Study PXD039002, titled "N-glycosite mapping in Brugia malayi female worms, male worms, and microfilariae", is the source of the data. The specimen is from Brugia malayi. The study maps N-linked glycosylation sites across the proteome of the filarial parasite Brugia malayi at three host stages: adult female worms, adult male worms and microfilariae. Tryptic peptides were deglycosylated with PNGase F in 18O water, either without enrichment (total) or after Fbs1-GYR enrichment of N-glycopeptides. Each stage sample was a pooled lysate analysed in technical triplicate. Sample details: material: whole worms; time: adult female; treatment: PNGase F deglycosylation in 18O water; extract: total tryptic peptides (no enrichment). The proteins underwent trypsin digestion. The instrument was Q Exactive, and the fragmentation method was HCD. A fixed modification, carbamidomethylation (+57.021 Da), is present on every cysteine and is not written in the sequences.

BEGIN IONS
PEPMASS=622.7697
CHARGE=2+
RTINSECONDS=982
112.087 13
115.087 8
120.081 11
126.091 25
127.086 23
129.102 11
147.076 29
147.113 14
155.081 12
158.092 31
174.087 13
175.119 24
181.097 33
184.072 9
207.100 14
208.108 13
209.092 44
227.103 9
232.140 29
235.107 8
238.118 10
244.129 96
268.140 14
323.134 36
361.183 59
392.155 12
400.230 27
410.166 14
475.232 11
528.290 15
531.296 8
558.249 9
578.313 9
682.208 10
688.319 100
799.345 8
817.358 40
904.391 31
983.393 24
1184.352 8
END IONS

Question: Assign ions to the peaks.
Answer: 112.087 imm(R-17); 147.076 y1; 209.092 b2-18; 227.103 b2; 244.129 y2; 323.134 b3-18; 400.230 y3; 410.166 b4-18; 528.290 y4; 558.249 y9^2+; 688.319 y5; 799.345 y6-18; 817.358 y6; 904.391 y7; 983.393 b8-18

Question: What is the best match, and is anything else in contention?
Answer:
1. EPNSECQRPQ (confidence 0.99)

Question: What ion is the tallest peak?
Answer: m/z 688.319 = y5; the last 5 residues (CQRPQ), charge 1+.